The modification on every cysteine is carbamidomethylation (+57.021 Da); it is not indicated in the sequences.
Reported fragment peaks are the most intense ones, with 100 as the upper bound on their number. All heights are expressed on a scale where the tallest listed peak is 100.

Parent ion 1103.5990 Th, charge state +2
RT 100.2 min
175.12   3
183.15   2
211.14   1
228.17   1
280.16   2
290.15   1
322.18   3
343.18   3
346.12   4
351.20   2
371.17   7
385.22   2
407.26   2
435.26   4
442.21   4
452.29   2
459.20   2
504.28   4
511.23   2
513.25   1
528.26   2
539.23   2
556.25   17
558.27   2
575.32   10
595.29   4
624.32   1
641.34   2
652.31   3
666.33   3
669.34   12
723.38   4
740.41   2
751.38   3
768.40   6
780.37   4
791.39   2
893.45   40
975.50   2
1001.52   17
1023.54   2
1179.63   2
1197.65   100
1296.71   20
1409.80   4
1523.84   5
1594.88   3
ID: QIPLCANLVPVPITN(deam)ATLDR (99%)
Mods: deamidation on N15; Monoisotopic mass: 2205.1827 Da; Backbone bonds with an ion: 12 of 19; Precursor neutral mass: 2205.183 Da; Order taken from the database: Q1-L4, P10-V11, P12-I13, T14-N15, T17-L18
Interpreted peaks:
1197.65  y11
893.45  b8-NH3
1296.71  y12
556.25  PLCAN internal
1001.52  y9
669.34  PLCANL internal
575.32  y5
371.17  PLC internal
1523.84  y14
780.37  b7-NH3
435.26  b4-NH3
595.29  b5-NH3
1409.80  y13
504.28  y4
442.21  PLCA internal
346.12  CAN internal
322.18  b3-NH3
175.12  y1
666.33  b6-NH3
1594.88  y15
791.39  y7
459.20  LCAN internal
407.26  PVPI internal
452.29  b4
385.22  y3-H2O
183.15  IP-CO internal
1179.63  y11-H2O
290.15  y2
211.14  IP internal

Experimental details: This sample is of Homo sapiens origin. The sample: material: lung tissue; clinical group: adjacent non-malignant lung tissue; method: nanoLC-MS/MS, Q Exactive Plus, data-dependent, label-free. MS2 fragmentation method: HCD.